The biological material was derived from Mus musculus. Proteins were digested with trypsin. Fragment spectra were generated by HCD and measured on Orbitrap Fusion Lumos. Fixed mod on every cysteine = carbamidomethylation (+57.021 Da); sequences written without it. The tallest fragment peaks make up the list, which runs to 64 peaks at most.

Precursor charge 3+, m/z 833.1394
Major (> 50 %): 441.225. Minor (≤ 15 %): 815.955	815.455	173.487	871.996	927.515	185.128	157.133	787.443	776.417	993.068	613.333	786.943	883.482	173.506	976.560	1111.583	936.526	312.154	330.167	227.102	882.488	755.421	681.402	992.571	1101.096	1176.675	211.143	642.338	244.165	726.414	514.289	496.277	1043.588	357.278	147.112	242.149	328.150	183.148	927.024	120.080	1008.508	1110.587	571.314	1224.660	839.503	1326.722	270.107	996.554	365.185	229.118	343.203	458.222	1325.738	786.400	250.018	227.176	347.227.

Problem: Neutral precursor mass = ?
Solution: 2496.396 Da, which is the difference m/z − 1.00728 multiplied by 3.

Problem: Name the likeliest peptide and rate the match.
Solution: ALLDTLQLGPDALTVHLIHEVTK
Chance of being right: 0.99
Could also be: none in contention

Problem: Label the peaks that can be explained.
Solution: {"147.112": "y1", "347.227": "y3", "613.333": "y5", "726.414": "y6", "839.503": "y7", "976.560": "y8", "1176.675": "y10", "786.943": "y14++", "815.455": "y15++", "871.996": "y16++", "992.571": "y18++", "185.128": "b2", "514.289": "b5", "927.024": "y17-H2O++", "927.515": "y17-NH3++", "496.277": "b5-H2O", "157.133": "a2", "270.107": "int GPD", "312.154": "int LDT-H2O", "330.167": "int LDT", "458.222": "int DTLQ", "787.443": "y14++ M+1", "815.955": "y15++ M+1", "993.068": "y18++ M+1"}